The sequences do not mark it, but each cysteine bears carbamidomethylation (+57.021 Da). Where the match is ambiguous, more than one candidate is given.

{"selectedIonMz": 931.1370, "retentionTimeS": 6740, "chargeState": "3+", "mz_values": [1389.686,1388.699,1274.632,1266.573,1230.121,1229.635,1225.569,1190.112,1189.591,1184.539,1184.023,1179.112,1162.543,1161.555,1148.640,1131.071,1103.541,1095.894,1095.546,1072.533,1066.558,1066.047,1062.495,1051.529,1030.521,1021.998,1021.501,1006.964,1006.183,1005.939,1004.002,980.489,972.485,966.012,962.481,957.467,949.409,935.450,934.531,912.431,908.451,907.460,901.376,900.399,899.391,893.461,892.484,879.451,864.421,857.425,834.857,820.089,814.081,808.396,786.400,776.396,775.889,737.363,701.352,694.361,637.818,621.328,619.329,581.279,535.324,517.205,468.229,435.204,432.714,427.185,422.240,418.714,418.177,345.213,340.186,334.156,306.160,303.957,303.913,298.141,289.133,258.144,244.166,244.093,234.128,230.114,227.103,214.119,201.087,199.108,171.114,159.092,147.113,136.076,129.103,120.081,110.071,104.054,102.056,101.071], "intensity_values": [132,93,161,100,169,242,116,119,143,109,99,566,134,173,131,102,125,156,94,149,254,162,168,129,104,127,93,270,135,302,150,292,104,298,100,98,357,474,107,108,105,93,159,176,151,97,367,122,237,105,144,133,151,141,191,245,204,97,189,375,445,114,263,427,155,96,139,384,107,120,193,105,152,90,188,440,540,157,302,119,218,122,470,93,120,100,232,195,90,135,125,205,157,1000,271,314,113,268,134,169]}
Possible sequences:
- WFTPEAEFPLCGHATLASAAVLFQK, probability 0.90
Mods: only the fixed ones | Calculated mass: 2790.3840 Da | Explained intensity: 31% | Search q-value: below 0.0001 | Protein match: Phenazine biosynthesis-like domain-containing protein 2 (Pbld2, Q9CXN7) | Species: Mus musculus | Neutral mass: 2790.389 Da | Order not shown by the fragments: W1-F2, P4-E5, P9-L16, A17-V21, F23-Q24
Annotation: y1 147.11, y3 422.24, y4 535.32, y9 934.53, y17 2+ 892.48, y18 2+ 966.01, y19 2+ 1030.52, y20 2+ 1066.05, y22 2+ 1179.11, y22 3+ 786.40, y23 2+ 1229.64, y23 3+ 820.09, b2 334.16, b3 435.20, y1-H2O 129.10, y2-NH3 258.14, a2 306.16, int(ASA) 230.11, int(PEA) 298.14, int(PEAE) 427.19, Q immonium 101.07, E immonium 102.06, H immonium 110.07, F immonium 120.08, W immonium 159.09, y20 2+ isotope 1066.56

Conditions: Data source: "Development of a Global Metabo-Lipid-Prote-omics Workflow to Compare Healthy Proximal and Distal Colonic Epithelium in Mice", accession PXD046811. Derived from Mus musculus. Sample details: genotype: wild type; health: healthy. Protease for the digest: trypsin. Mass spectrometer Q Exactive HF-X, fragmentation HCD.